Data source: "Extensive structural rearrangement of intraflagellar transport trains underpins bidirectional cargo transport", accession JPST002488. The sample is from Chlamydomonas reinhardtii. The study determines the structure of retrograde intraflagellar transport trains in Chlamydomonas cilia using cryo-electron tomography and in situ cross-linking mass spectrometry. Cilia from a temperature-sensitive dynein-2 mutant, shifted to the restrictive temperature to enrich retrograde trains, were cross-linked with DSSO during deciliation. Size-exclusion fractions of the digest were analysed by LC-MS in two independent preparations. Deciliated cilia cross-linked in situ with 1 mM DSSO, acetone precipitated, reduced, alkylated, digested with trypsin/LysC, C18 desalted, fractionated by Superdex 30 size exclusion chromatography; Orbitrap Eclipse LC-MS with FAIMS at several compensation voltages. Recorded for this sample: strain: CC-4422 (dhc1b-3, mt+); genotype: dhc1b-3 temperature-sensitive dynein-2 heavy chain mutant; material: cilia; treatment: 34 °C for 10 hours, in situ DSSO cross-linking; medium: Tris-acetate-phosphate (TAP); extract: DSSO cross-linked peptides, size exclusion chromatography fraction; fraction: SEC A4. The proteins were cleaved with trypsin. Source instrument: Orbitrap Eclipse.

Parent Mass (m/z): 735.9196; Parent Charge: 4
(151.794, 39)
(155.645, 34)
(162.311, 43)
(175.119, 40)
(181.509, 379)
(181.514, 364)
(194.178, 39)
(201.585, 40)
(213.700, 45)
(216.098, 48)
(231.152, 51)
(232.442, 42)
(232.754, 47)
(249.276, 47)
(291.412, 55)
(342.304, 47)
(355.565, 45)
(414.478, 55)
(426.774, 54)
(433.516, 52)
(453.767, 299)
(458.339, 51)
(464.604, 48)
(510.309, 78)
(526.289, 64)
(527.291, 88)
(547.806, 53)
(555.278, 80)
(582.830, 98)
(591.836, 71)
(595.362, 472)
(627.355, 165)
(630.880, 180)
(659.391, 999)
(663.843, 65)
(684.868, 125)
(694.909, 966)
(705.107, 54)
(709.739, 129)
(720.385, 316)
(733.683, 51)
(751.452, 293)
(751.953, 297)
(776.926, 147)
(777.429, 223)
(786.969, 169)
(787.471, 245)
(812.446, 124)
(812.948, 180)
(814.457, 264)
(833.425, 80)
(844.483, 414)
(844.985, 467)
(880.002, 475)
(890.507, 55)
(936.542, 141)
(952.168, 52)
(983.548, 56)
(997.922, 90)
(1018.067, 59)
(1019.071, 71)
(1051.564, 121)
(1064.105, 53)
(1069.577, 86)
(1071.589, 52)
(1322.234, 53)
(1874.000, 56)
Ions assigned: 175.119 (y1), 453.767 (y8++), 510.309 (y9++), 526.289 (b10-H2O++), 555.278 (int. PASLAD), 582.830 (b11-H2O++), 591.836 (b11++), 595.362 (y11++), 627.355 (b12++), 630.880 (y12++), 659.391 (y13++), 684.868 (b13++), 694.909 (y14++), 709.739 (y22+++), 720.385 (b14++), 751.452 (y15++), 751.953 (y15++ M+1), 776.926 (b15++), 777.429 (b15++ M+1), 786.969 (y16++), 787.471 (y16++ M+1), 812.446 (b16++), 812.948 (b16++ M+1), 814.457 (b7), 844.483 (y17++), 844.985 (y17++ M+1), 880.002 (y18++), 936.542 (y19++), 1018.067 (b21++), 1051.564 (b10-H2O), 1064.105 (y22++), 1069.577 (b10)
Peptide call: IRWSGLTPASLADALAGAGLLPPRPVGQR [90%]
PTMs: none; Formula: C132H218N40O36; Calculated mass: 2939.6457 Da; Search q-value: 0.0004; Protein match: Uncharacterized protein (CHLRE_03g177650v5, A0A2K3DXH6); Location: 966-994; Measured neutral mass: 2939.649 Da